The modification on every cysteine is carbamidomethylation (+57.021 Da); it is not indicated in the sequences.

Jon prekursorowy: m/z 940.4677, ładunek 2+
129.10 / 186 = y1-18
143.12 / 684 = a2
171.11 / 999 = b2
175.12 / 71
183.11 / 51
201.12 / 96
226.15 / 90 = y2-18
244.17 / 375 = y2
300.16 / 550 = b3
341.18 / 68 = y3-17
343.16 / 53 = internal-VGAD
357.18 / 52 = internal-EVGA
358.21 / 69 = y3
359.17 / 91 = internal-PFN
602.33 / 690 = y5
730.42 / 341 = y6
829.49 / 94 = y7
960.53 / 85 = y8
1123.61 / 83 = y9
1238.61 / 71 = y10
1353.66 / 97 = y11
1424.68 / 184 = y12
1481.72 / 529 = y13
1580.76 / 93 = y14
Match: GLEVGADDYMVKPFNPK
Est. probability: 0.99
Close rivals: -
Mods: none | Monoisotopic mass: 1878.9186 Da | Protein match: DNA-binding response regulator MtrA (mtrA, A0A4Y4B8L0) | Location: 91-107 | Order not shown by the fragments: G1-L2, P13-F14, P16-K17

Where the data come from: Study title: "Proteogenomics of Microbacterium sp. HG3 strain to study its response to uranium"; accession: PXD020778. Biological source: Microbacterium sp. Experimental condition: strain: HG3. Enzyme used for proteolysis: trypsin. The spectra were recorded on Q Exactive HF.